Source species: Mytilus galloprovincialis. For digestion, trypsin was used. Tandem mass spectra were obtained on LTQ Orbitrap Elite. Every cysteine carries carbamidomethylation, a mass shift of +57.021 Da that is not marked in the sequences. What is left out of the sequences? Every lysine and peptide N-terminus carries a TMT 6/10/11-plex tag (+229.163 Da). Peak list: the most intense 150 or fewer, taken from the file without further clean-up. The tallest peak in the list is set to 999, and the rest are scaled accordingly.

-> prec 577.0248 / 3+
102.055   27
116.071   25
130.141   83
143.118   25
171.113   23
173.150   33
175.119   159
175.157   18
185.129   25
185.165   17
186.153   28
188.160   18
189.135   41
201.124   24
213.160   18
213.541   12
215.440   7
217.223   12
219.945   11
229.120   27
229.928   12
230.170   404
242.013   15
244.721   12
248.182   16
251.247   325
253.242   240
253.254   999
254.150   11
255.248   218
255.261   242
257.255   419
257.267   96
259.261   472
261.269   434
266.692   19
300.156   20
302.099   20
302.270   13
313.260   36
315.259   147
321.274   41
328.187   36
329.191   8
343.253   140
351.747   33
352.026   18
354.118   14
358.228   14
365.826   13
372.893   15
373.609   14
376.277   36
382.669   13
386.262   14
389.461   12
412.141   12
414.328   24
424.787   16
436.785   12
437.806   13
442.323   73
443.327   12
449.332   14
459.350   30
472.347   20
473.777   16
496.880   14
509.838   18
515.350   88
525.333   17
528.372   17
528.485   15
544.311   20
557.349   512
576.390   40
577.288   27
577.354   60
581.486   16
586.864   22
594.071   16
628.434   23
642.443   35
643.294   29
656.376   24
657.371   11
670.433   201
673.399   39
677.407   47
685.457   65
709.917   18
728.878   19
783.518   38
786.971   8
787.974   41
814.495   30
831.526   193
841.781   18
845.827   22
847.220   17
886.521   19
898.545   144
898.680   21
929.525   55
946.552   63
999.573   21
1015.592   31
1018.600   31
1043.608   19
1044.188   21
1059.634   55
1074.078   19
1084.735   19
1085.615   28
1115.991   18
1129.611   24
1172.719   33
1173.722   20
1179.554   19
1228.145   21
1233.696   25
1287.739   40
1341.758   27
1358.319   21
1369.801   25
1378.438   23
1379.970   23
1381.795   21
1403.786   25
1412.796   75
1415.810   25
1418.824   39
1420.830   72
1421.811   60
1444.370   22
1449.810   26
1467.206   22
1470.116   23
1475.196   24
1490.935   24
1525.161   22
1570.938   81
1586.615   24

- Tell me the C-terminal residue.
  Arginine, i.e. R.

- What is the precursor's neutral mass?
  Taking the proton mass 1.00728 off the m/z and then multiplying by 3 gives 1728.053 Da.

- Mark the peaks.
  immonium E = 102.055, reporter ion = 130.141, y1 = 175.119, cleaved tag = 230.170, y2^2 = 266.692, int(EGL) = 300.156, int(DEG) = 302.099, a1 = 315.259, int(VDL) = 328.187, int(VDL)+i = 329.191, b1 = 343.253, y4^2 = 351.747, a2 = 414.328, b2 = 442.323, b2+i = 443.327, y6^2 = 473.777, y2-NH3 = 515.350, int(GLK) = 528.372, b3 = 557.349, y8^2 = 586.864, y3-NH3 = 628.434, a4 = 642.443, b4 = 670.433, y4-NH3 = 685.457, b5 = 783.518, y5-NH3 = 814.495, y5 = 831.526, b6 = 898.545, y6-NH3 = 929.525, y6 = 946.552, y7 = 1059.634, y8 = 1172.719, y8+i = 1173.722, y9 = 1287.739

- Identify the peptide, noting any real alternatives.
  LVDLLDEGLKR
Match probability: 99%
Alternatives: none close

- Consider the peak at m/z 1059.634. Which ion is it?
  You are looking at y7 at m/z 1059.634, which corresponds to the last 7 residues (LDEGLKR), charge 1+.